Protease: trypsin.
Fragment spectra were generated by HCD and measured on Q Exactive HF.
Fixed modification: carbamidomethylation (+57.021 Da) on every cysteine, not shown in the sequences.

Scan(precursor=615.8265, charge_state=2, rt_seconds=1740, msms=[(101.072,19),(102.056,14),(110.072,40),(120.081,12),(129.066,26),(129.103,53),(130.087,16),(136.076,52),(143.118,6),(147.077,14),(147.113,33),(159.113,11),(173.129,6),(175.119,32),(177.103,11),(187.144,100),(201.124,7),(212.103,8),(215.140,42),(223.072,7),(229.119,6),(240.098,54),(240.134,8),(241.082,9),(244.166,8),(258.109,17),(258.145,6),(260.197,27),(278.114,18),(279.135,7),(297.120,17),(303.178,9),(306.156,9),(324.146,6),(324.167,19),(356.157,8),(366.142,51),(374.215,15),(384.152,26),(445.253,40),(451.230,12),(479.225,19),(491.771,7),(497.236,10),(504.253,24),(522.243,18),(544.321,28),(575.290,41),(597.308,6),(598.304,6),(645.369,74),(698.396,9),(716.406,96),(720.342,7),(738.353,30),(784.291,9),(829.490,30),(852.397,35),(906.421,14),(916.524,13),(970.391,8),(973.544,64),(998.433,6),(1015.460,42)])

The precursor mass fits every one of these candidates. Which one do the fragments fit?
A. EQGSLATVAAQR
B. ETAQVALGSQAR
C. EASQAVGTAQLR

Answer: A

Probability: 99%
Annotation:
175.12  y1+
303.18  y2+
374.22  y3+
445.25  y4+
544.32  y5+
645.37  y6+
716.41  y7+
829.49  y8+
916.52  y9+
973.54  y10+
258.11  b2+
698.40  y7-H2O+
240.10  b2-H2O+
241.08  b2-NH3+
297.12  b3-H2O+
384.15  b4-H2O+
497.24  b5-H2O+
102.06  a1+
240.13  int(GSL-H2O)
258.15  int(GSL)
101.07  Q immonium